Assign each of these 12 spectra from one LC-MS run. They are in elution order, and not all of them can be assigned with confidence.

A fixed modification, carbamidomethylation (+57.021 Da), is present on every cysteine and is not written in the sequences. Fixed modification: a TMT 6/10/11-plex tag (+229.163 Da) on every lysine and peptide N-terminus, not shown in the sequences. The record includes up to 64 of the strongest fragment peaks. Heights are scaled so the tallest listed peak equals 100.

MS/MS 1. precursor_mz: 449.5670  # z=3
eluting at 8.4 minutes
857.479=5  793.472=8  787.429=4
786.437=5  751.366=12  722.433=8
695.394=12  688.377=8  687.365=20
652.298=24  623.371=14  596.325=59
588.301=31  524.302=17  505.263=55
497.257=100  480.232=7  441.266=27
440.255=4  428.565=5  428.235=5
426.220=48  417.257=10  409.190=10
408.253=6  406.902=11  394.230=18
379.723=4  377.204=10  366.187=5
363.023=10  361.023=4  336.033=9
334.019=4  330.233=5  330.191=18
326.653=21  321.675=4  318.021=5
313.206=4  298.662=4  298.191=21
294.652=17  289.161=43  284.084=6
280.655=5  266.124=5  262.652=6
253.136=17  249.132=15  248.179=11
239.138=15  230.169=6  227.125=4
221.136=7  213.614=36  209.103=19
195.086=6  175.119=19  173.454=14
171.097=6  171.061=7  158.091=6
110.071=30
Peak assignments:
| m/z | ion |
|---|---|
| 110.071 | H immonium |
| 158.091 | y1-NH3 |
| 175.119 | y1 |
| 195.086 | HG internal |
| 209.103 | AH internal |
| 213.614 | y4 2+ |
| 230.169 | cleaved tag |
| 249.132 | y5 2+ |
| 266.124 | AHG internal |
| 289.161 | y3 |
| 298.662 | y6 2+ |
| 377.204 | b1 |
| 409.190 | y4-NH3 |
| 426.220 | y4 |
| 428.235 | prec-CH4SO 3+ |
| 441.266 | b2-CH4SO |
| 480.232 | y5-NH3 |
| 497.257 | y5 |
| 505.263 | b2 |
| 588.301 | b3-CH4SO |
| 596.325 | y6 |
| 652.298 | b3 |
| 687.365 | b4-CH4SO |
| 695.394 | y7 |
| 751.366 | b4 |
| 786.437 | b5-CH4SO |
| 857.479 | b6-CH4SO |
Proposed peptide: M[+15.9949]QM[+15.9949]VVAHGGR
Reliability: secure, 99%
Precursor error: -0.4 ppm
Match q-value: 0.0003
Neutral mass: 1345.679 Da
Residues whose order the peaks leave open: none

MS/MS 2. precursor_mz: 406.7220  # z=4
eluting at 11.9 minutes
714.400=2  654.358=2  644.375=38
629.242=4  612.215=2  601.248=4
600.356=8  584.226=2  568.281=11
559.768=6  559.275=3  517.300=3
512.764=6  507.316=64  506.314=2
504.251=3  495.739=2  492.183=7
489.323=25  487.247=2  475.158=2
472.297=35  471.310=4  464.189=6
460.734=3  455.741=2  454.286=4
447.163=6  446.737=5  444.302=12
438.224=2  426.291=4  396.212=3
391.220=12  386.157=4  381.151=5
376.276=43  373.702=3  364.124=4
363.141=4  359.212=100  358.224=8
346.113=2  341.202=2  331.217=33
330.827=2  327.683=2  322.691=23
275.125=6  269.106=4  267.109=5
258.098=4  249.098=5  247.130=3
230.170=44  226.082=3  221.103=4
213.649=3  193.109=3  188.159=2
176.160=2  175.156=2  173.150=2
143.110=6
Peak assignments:
| m/z | ion |
|---|---|
| 230.170 | cleaved tag |
| 247.130 | HH-CO internal |
| 249.098 | EH-H2O internal |
| 267.109 | EH internal |
| 269.106 | HM internal |
| 275.125 | HH internal |
| 322.691 | y3 2+ |
| 331.217 | a1 |
| 359.212 | b1 |
| 363.141 | NEH-H2O internal |
| 376.276 | y1 |
| 381.151 | NEH internal |
| 391.220 | y4 2+ |
| 444.302 | a2 |
| 446.737 | y5-H2O 2+ |
| 454.286 | b2-H2O |
| 455.741 | y5 2+ |
| 472.297 | b2 |
| 504.251 | y6-NH3 2+ |
| 507.316 | y2 |
| 512.764 | y6 2+ |
| 568.281 | y7-NH3 2+ |
| 600.356 | b3 |
| 644.375 | y3 |
| 714.400 | b4 |
Proposed peptide: ELQNEHHMK
Reliability: secure, 99%
Precursor error: -1.0 ppm
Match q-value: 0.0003
Neutral mass: 1622.859 Da
Residues whose order the peaks leave open: none

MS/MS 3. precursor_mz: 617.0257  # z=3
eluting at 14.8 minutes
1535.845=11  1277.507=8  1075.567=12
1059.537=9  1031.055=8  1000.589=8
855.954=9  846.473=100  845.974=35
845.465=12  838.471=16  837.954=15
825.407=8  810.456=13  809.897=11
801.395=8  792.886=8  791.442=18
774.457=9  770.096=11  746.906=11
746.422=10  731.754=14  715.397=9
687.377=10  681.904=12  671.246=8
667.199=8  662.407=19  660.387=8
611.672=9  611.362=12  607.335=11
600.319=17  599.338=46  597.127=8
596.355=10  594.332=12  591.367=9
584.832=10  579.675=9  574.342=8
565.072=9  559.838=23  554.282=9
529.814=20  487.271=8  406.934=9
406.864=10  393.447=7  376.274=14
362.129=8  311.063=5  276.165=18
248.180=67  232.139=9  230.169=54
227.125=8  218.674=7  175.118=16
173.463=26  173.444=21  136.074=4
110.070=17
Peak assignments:
| m/z | ion |
|---|---|
| 230.169 | cleaved tag |
| 376.274 | y1 |
| 487.271 | b2 |
| 529.814 | b5 2+ |
| 574.342 | y3-NH3 |
| 591.367 | y3 |
| 594.332 | b6 2+ |
| 662.407 | y4 |
| 681.904 | y8 2+ |
| 746.422 | y9 2+ |
| 791.442 | y5 |
Proposed peptide: QEVKDEASQK
Reliability: probable, 90%
Precursor error: -0.5 ppm
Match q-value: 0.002
Neutral mass: 1848.055 Da
Residues whose order the peaks leave open: V3-D5, S8-Q9

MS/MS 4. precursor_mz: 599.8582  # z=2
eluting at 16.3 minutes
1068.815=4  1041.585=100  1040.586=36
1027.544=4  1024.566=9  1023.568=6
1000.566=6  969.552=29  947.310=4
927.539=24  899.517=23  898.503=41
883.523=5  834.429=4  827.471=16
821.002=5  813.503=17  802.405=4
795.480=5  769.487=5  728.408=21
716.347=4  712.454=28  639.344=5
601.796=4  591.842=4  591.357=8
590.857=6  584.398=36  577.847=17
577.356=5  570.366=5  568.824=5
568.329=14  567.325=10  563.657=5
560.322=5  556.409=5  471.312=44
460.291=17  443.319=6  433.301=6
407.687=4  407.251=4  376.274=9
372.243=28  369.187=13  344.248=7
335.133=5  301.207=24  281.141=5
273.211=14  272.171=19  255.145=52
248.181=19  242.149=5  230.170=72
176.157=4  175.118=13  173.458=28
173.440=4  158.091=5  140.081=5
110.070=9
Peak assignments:
| m/z | ion |
|---|---|
| 158.091 | y1-NH3 |
| 175.118 | y1 |
| 230.170 | cleaved tag |
| 242.149 | LQ internal |
| 255.145 | y2-NH3 |
| 272.171 | y2 |
| 273.211 | a1 |
| 301.207 | b1 |
| 344.248 | a2 |
| 369.187 | y3-NH3 |
| 372.243 | b2 |
| 443.319 | a3 |
| 471.312 | b3 |
| 584.398 | b4 |
| 590.857 | prec-H2O 2+ |
| 591.357 | prec-H2O 2+ M+1 |
| 712.454 | b5 |
| 728.408 | y6 |
| 813.503 | b6 |
| 827.471 | y7 |
| 898.503 | y8 |
| 927.539 | b7 |
Proposed peptide: AAVLQTNPR
Reliability: secure, 99%
Precursor error: -1.2 ppm
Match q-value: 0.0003
Neutral mass: 1197.702 Da
Residues whose order the peaks leave open: none

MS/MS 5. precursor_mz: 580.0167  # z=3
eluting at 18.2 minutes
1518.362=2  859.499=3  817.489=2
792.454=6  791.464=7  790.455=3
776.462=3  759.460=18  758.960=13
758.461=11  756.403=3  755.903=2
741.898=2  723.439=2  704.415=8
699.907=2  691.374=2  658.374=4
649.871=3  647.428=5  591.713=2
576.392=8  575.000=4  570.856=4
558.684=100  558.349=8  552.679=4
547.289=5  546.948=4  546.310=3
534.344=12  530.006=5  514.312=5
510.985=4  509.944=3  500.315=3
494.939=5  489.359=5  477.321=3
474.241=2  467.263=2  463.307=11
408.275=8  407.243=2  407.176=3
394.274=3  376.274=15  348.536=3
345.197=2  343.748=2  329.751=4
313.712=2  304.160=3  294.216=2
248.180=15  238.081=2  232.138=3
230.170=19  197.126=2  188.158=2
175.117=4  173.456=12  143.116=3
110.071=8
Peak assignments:
| m/z | ion |
|---|---|
| 230.170 | cleaved tag |
| 294.216 | b1 2+ |
| 343.748 | b2 2+ |
| 376.274 | y1 |
| 408.275 | b3 2+ |
| 477.321 | y2 |
| 534.344 | y3 |
| 546.310 | b5 2+ |
| 558.684 | prec-CH4SO 3+ |
| 647.428 | y4 |
| 758.461 | y5-H2O |
| 776.462 | y5 |
| 859.499 | y6-CH4SO |
Proposed peptide: KVEM[+15.9949]ELGTK
Reliability: probable, 90%
Precursor error: -1.9 ppm
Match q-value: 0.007
Neutral mass: 1737.028 Da
Residues whose order the peaks leave open: none

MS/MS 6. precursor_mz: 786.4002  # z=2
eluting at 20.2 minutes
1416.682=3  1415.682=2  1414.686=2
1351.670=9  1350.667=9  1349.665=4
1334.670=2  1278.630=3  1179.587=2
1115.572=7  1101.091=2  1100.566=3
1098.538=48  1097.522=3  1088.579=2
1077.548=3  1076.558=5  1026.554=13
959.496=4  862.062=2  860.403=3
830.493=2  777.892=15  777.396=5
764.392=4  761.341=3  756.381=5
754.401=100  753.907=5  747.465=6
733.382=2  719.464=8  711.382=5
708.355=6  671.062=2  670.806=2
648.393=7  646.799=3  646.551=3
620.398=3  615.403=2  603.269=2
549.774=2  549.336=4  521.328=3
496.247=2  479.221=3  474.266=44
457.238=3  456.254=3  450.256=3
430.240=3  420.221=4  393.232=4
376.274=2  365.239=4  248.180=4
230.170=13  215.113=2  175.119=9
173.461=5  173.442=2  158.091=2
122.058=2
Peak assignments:
| m/z | ion |
|---|---|
| 158.091 | y1-NH3 |
| 175.119 | y1 |
| 215.113 | y2-NH3 |
| 230.170 | cleaved tag |
| 365.239 | a1 |
| 393.232 | b1 |
| 420.221 | y4 |
| 450.256 | b2 |
| 521.328 | a3 |
| 620.398 | a4 |
| 648.393 | b4 |
| 719.464 | a5 |
| 747.465 | b5 |
| 754.401 | prec-CH4SO 2+ |
| 761.341 | y7-CH4SO |
| 777.396 | prec-H2O 2+ |
| 777.892 | prec-NH3 2+ |
| 830.493 | b6-CH4SO |
| 1088.579 | b8-CH4SO |
| 1115.572 | y11-CH4SO |
| 1179.587 | y11 |
Proposed peptide: YGVVVM[+15.9949]EESTGR
Reliability: probable, 90%
Precursor error: -0.4 ppm
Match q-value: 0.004
Neutral mass: 1570.786 Da
Residues whose order the peaks leave open: M6-E8, S9-G11

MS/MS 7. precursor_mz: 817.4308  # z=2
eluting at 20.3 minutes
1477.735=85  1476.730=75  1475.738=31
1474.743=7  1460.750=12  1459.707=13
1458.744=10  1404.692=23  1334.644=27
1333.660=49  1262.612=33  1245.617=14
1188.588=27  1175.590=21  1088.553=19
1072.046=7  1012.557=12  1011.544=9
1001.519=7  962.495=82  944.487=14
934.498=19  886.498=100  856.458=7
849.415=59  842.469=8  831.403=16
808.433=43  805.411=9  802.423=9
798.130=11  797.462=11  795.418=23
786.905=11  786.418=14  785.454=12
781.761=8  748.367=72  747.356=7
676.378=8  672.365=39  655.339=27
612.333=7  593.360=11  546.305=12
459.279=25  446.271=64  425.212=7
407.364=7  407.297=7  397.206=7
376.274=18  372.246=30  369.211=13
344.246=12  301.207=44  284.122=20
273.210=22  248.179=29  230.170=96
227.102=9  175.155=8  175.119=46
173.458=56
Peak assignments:
| m/z | ion |
|---|---|
| 175.119 | y1 |
| 227.102 | PE internal |
| 230.170 | cleaved tag |
| 273.210 | a1 |
| 284.122 | PEG internal |
| 301.207 | b1 |
| 344.246 | a2 |
| 372.246 | b2 |
| 397.206 | LPEG internal |
| 446.271 | y4 |
| 459.279 | b3 |
| 546.305 | b4 |
| 655.339 | y6-NH3 |
| 672.365 | y6 |
| 748.367 | b6 |
| 785.454 | y7 |
| 808.433 | prec-H2O 2+ |
| 831.403 | b7-H2O |
| 849.415 | b7 |
| 886.498 | y8 |
| 934.498 | a8 |
| 944.487 | b8-H2O |
| 962.495 | b8 |
| 1001.519 | y9 |
| 1088.553 | y10 |
| 1175.590 | y11 |
| 1188.588 | b10 |
| 1245.617 | b11 |
| 1262.612 | y12 |
| 1333.660 | y13 |
Proposed peptide: AASSSDTLPEGLTR
Reliability: secure, 99%
Precursor error: -3.1 ppm
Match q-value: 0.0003
Neutral mass: 1632.847 Da
Residues whose order the peaks leave open: P9-E10, L12-T13

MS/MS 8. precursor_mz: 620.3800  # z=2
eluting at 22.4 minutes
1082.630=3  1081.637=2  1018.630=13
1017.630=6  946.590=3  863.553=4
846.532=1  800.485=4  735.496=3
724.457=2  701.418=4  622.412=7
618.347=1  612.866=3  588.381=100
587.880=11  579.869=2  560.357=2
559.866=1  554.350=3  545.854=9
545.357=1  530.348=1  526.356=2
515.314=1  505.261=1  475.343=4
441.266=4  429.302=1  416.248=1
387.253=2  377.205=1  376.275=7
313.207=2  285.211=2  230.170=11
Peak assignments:
| m/z | ion |
|---|---|
| 230.170 | cleaved tag |
| 376.275 | y1 |
| 377.205 | b1 |
| 475.343 | y2 |
| 554.350 | b4-CH4SO |
| 588.381 | prec-CH4SO 2+ |
| 618.347 | b4 |
| 622.412 | y3 |
| 701.418 | b5-CH4SO |
| 800.485 | b6-CH4SO |
| 846.532 | y6-NH3 |
| 863.553 | y6 |
Proposed peptide: M[+15.9949]GIAFVK
Reliability: favoured, 75%
Other contenders: M[+15.9949]GAIFVK (outside chance, 15%)
Neutral mass: 1238.745 Da

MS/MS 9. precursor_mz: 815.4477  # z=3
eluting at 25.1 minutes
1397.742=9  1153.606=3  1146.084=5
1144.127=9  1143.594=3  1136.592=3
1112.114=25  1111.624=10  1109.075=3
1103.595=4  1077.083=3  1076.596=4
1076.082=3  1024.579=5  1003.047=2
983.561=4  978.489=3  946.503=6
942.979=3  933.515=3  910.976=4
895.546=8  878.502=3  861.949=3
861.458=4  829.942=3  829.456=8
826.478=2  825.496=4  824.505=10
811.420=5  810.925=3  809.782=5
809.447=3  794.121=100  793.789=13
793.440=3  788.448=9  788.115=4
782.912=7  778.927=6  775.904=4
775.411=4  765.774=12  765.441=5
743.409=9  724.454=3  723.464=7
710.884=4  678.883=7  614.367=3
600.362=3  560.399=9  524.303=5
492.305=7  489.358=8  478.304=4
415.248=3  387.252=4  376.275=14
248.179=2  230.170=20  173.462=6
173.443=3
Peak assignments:
| m/z | ion |
|---|---|
| 230.170 | cleaved tag |
| 376.275 | y1 |
| 387.252 | a2 |
| 415.248 | b2 |
| 489.358 | y2 |
| 524.303 | b5 2+ |
| 560.399 | y3 |
| 710.884 | b8 2+ |
| 723.464 | y4 |
| 775.411 | b9 2+ |
| 794.121 | prec-CH4SO 3+ |
| 809.447 | prec-H2O 3+ |
| 809.782 | prec-NH3 3+ |
| 810.925 | b10 2+ |
| 811.420 | b10 2+ M+1 |
| 824.505 | y5 |
| 861.458 | b11 2+ |
| 878.502 | y6-NH3 |
| 895.546 | y6 |
| 933.515 | y12-NH3 2+ |
| 942.979 | b12 2+ |
| 978.489 | b13 2+ |
| 1024.579 | y7 |
| 1136.592 | y8-NH3 |
| 1397.742 | y10 |
Proposed peptide: GQM[+15.9949]QKPFEEATYALK
Reliability: probable, 90%
Precursor error: -7.2 ppm
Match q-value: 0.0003
Neutral mass: 2443.321 Da
Residues whose order the peaks leave open: G1-Q2, M3-K5, P6-E8

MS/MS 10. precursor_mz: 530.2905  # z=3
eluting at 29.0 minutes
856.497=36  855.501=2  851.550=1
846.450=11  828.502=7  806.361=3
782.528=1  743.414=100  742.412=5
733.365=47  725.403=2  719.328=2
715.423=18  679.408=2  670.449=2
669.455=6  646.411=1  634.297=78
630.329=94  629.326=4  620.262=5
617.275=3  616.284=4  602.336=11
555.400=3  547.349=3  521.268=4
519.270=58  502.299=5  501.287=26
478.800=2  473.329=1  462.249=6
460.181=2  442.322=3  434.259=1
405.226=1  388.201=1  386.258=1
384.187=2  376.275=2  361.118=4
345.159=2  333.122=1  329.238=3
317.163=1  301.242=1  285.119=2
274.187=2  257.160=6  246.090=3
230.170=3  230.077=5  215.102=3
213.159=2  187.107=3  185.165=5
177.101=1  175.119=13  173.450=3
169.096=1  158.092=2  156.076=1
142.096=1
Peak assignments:
| m/z | ion |
|---|---|
| 158.092 | y1-NH3 |
| 175.119 | y1 |
| 185.165 | LV-CO internal |
| 187.107 | VD-CO internal |
| 213.159 | LV internal |
| 215.102 | VD internal |
| 230.077 | DGG internal |
| 230.170 | cleaved tag |
| 246.090 | GGM internal |
| 257.160 | y2-NH3 |
| 274.187 | y2 |
| 301.242 | a1 |
| 329.238 | b1 |
| 345.159 | GGMV internal |
| 361.118 | DGGM internal |
| 386.258 | b2 |
| 388.201 | y3-NH3 |
| 405.226 | y3 |
| 462.249 | y4 |
| 501.287 | b3 |
| 519.270 | y5 |
| 602.336 | a4 |
| 616.284 | y6-H2O |
| 617.275 | y6-NH3 |
| 630.329 | b4 |
| 634.297 | y6 |
| 715.423 | a5 |
| 725.403 | b5-H2O |
| 733.365 | y7 |
| 743.414 | b5 |
| 828.502 | a6 |
| 846.450 | y8 |
| 856.497 | b6 |
Proposed peptide: VGDELLVDGGMVR
Reliability: secure, 99%
Precursor error: +0.2 ppm
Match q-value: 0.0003
Neutral mass: 1587.850 Da
Residues whose order the peaks leave open: none

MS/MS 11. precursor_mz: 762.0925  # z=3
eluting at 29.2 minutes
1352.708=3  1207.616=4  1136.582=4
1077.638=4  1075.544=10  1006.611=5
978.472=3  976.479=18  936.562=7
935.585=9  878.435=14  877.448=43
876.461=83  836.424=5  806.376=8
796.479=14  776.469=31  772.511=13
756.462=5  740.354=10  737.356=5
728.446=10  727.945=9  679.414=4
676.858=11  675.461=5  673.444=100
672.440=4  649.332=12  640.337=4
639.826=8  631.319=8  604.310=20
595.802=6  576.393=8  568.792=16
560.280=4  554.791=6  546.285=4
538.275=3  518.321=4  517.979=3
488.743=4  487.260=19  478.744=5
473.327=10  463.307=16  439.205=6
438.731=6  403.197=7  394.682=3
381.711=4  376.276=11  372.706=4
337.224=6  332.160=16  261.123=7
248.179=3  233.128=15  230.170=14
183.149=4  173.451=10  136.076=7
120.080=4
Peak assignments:
| m/z | ion |
|---|---|
| 136.076 | Y immonium |
| 230.170 | cleaved tag |
| 332.160 | PYA internal |
| 337.224 | y4 2+ |
| 376.276 | y1 |
| 403.197 | PYAA internal |
| 463.307 | y2 |
| 576.393 | y3 |
| 631.319 | b5-H2O |
| 649.332 | b5 |
| 673.444 | y4 |
| 772.511 | y5 |
| 876.461 | b7 |
| 935.585 | y6 |
| 1006.611 | y7 |
| 1077.638 | y8 |
| 1136.582 | b9 |
| 1207.616 | b10 |
Proposed peptide: SGSSTLNPYAAAYVPLSK
Reliability: secure, 99%
Precursor error: +1.8 ppm
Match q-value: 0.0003
Neutral mass: 2283.256 Da
Residues whose order the peaks leave open: S1-T5, L6-N7, P8-Y9

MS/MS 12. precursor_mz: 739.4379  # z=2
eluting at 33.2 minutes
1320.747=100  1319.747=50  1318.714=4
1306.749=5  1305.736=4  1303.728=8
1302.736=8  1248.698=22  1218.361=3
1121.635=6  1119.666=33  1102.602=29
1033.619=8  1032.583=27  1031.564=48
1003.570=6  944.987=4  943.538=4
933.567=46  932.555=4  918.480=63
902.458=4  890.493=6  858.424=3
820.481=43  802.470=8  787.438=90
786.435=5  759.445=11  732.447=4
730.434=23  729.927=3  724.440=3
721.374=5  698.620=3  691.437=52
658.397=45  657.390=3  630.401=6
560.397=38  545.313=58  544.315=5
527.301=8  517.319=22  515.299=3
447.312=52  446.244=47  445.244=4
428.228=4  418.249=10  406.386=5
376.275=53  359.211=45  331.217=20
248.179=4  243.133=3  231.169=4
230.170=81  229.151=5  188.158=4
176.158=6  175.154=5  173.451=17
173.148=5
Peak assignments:
| m/z | ion |
|---|---|
| 230.170 | cleaved tag |
| 243.133 | LE internal |
| 331.217 | a1 |
| 359.211 | b1 |
| 376.275 | y1 |
| 418.249 | a2 |
| 446.244 | b2 |
| 447.312 | y2 |
| 517.319 | a3 |
| 527.301 | b3-H2O |
| 545.313 | b3 |
| 560.397 | y3 |
| 630.401 | a4 |
| 658.397 | b4 |
| 691.437 | y4 |
| 730.434 | prec-H2O 2+ |
| 759.445 | a5 |
| 787.438 | b5 |
| 802.470 | y5-H2O |
| 820.481 | y5 |
| 918.480 | b6 |
| 933.567 | y6 |
| 1003.570 | a7 |
| 1031.564 | b7 |
| 1102.602 | b8 |
| 1119.666 | y8 |
Proposed peptide: ESVLEMLAK
Reliability: secure, 99%
Precursor error: -1.0 ppm
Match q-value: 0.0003
Neutral mass: 1476.861 Da
Residues whose order the peaks leave open: none

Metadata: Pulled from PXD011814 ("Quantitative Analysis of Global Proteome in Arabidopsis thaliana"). Derived from Arabidopsis thaliana. Liquid nitrogen grinding, urea lysis, TCA precipitation, trypsin digestion, TMT 6-plex labelling, high pH RP-HPLC into 18 fractions, nanoLC-MS/MS on Q Exactive with EASY-nLC 1000. Experimental condition: material: seedling. Proteolysis was carried out with trypsin. The instrument was Q Exactive, and the fragmentation method was HCD.